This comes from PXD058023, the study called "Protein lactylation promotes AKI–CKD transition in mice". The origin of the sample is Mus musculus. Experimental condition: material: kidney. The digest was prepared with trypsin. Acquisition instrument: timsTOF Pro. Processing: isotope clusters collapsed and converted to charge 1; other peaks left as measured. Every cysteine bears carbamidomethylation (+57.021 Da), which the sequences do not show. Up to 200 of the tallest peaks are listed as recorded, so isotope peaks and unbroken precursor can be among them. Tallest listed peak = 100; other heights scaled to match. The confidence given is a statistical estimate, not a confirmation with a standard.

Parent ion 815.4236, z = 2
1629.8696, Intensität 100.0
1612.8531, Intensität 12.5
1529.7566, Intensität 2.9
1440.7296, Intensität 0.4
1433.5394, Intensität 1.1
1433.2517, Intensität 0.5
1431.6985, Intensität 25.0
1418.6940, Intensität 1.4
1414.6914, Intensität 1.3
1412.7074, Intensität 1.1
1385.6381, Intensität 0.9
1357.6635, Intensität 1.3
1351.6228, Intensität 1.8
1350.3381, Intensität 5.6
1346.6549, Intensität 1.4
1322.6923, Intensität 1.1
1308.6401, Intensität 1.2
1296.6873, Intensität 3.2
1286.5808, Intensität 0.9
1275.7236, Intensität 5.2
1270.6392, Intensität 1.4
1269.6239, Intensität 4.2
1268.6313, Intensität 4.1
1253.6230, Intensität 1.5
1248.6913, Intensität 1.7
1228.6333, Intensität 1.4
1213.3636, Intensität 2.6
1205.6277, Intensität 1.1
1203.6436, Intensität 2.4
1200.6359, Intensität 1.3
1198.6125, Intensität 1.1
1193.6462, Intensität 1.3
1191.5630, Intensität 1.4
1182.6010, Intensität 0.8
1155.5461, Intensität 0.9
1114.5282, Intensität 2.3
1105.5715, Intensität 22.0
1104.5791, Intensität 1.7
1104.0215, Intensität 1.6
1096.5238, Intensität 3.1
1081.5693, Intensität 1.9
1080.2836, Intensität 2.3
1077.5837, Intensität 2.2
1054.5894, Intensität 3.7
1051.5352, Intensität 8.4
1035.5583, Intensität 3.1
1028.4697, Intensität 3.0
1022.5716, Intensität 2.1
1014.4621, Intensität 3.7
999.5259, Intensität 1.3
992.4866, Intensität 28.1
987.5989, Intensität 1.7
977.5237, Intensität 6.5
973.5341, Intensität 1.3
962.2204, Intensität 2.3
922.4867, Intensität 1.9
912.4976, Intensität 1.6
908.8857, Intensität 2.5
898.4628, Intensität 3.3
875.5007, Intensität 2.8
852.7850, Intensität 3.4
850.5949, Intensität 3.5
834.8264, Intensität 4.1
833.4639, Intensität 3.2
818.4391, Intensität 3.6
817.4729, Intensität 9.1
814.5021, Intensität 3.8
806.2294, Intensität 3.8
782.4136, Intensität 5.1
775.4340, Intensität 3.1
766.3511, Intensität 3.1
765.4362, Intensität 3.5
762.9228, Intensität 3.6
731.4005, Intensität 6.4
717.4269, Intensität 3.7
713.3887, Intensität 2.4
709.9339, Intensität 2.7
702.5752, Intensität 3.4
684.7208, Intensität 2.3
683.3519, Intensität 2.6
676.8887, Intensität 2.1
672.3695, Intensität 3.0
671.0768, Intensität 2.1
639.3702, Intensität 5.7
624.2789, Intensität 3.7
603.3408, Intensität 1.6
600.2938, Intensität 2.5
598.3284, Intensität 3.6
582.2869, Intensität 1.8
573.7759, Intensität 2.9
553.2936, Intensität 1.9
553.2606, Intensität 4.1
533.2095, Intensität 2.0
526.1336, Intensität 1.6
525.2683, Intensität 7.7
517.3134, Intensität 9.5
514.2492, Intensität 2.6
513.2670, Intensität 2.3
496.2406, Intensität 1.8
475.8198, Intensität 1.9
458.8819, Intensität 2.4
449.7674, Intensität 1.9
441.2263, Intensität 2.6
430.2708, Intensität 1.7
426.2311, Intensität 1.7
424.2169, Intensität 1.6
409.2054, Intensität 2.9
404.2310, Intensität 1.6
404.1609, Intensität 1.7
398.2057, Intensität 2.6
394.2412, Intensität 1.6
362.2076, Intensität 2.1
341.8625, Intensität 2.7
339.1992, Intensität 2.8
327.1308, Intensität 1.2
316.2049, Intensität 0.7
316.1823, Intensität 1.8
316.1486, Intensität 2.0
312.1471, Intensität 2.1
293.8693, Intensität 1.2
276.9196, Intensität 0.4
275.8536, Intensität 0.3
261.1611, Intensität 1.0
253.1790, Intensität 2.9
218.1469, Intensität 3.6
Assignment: VVYYICDTVLWAK (prob. 99%)
Formula: C78H116N16O20S | Calculated monoisotopic mass: 1628.8273 Da | Bond coverage: 9 of 12 | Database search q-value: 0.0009 | From protein: Peroxisomal membrane protein 11A (Pex11a, Q9Z211) | Location: 94-106 | Residues whose order the peaks leave open: C6-D7, A12-K13
Fragment ions: y8 992.4866 | y11 1431.6985 | y9 1105.5715 | y4 517.3134 | b4 525.2683 | y10 13C 1269.6239 | y10 1268.6313 | y6 717.4269 | b8 1014.4621 | y2 218.1469 | b3 362.2076 | internal-DTV 316.1486 | y9++ 553.2936 | y3 404.2310 | y11-NH3 1414.6914 | b11 1412.7074